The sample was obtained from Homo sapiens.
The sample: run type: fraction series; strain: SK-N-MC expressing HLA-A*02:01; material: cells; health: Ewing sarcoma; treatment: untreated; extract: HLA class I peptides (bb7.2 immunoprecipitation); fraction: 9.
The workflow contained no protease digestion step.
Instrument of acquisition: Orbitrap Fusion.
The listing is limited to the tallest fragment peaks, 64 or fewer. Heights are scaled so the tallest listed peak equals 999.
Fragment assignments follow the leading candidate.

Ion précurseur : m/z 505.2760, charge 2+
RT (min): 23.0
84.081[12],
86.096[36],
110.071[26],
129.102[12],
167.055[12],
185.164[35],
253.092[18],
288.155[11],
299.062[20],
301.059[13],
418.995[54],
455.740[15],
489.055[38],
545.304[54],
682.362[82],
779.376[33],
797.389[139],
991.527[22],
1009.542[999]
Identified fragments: 288.155 -> y3 +PTA, 545.304 -> y5 +TR, 682.362 -> y6 +H, 797.389 -> y7 +D, 455.740 -> y8++ +L, 779.376 -> y7-H2O, 185.164 -> a2, 1009.542 -> precursor, 86.096 -> Imm-L/I, 110.071 -> Imm-H
Proposed peptides: {"VLDHTRPTA": 0.99}
PTMs: none
Formula: C43H72N14O14
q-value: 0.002
From protein: Lysine-specific demethylase 4B (KDM4B, O94953)
Position in protein: 341-349
Species: Homo sapiens
Precursor neutral mass: 1008.537 Da
Residues the ladder does not order: T5-R6, P7-A9